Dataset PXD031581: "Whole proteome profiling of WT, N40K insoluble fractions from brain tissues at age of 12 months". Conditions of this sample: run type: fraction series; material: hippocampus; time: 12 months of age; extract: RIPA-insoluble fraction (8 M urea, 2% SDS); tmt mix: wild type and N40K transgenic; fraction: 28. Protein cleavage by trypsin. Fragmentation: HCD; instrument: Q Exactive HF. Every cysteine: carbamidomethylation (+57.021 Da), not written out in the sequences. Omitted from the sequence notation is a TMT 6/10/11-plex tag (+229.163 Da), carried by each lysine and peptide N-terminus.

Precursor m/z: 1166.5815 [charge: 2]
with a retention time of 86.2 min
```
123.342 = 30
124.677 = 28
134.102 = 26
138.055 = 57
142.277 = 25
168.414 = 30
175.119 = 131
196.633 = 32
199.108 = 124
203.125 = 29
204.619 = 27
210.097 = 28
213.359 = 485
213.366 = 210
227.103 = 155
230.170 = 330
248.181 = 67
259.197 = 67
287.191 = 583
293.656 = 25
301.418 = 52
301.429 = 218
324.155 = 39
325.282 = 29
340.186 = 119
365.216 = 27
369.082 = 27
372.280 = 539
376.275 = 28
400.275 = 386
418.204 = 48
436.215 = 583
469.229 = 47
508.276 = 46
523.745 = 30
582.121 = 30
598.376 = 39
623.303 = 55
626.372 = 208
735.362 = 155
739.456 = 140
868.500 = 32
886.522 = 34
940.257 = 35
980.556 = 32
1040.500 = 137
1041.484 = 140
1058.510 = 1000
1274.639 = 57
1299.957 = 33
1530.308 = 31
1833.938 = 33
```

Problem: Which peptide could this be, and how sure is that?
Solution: GIPELEQYDPPELADSSSR [99%]

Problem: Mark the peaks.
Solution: 175.12 y1 | 436.22 y4 | 735.36 y7 | 1058.51 y10 | 287.19 b1 | 400.28 b2 | 626.37 b4 | 739.46 b5 | 868.50 b6 | 1274.64 b9 | 418.20 y4-H2O | 1040.50 y10-H2O | 1041.48 y10-NH3 | 259.20 a1 | 372.28 a2 | 598.38 a4 | 199.11 int(PE-CO) | 227.10 int(PE) | 324.16 int(PPE) | 340.19 int(IPE) | 469.23 int(PELE) | 508.28 int(PPELA) | 623.30 int(PPELAD) | 230.17 tag ion